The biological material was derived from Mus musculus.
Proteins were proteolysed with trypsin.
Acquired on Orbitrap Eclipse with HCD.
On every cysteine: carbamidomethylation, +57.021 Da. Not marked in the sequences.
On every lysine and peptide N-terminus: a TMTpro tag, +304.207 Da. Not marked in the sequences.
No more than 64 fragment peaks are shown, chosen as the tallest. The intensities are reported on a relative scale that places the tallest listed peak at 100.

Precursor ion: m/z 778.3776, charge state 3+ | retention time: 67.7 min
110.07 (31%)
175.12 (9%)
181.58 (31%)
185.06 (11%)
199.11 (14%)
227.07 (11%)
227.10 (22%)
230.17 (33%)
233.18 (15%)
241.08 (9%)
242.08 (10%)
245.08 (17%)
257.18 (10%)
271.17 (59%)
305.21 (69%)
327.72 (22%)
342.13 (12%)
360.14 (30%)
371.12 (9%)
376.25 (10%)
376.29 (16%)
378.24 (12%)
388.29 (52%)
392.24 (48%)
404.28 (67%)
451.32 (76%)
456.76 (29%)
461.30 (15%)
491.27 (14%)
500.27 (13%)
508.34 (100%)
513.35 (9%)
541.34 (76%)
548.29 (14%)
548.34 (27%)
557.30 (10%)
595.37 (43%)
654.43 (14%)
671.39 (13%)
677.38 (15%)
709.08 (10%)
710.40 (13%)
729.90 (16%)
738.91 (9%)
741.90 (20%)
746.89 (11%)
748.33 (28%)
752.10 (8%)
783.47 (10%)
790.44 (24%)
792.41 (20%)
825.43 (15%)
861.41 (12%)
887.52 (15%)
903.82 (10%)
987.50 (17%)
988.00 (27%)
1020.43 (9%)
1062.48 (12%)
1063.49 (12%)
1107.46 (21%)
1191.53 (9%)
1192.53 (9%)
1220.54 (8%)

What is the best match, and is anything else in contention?
VHLEESNLSYREPDPED
Match probability: 0.99

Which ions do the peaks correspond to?
110.07: imm H; 245.08: y2-H2O; 271.17: b2++; 305.21: cleaved tag; 327.72: b3++; 342.13: y3-H2O; 360.14: y3; 376.29: a1; 392.24: b4++; 404.28: b1; 456.76: b5++; 491.27: b6-H2O++; 500.27: b6++; 513.35: a2; 541.34: b2; 548.29: b7-H2O++; 557.30: b7++; 654.43: b3; 783.47: b4; 987.50: b14++; 988.00: b14++ M+1; 1020.43: y8; 1107.46: y9; 1220.54: y10

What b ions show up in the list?
b1, b2, b3, b4, b5, b6, b7 and b14.

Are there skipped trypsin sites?
1 skipped, after R11.